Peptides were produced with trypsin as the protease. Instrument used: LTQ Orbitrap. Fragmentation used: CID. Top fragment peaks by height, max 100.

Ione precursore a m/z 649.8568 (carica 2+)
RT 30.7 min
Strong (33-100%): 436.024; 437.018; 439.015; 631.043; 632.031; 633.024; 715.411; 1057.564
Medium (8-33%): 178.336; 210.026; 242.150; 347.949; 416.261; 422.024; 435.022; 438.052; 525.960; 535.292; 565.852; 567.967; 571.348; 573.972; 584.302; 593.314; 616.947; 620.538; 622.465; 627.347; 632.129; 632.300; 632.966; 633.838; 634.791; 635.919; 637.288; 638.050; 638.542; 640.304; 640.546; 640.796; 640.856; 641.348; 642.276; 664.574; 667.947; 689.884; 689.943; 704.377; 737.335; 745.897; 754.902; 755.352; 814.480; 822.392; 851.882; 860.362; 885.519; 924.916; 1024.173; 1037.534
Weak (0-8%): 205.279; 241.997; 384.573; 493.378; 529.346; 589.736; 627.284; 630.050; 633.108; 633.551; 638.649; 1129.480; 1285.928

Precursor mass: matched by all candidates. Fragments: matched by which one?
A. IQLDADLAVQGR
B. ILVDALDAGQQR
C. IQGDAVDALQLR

C, which is IQGDAVDALQLR.

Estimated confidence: 99%
Interpreted peaks: 242.150 is b2, 416.261 is y3, 529.346 is y4, 584.302 is b6, 593.314 is y11++, 640.856 is parent-H2O++, 641.348 is parent-NH3++, 715.411 is y6, 814.480 is y7, 885.519 is y8, 1057.564 is y10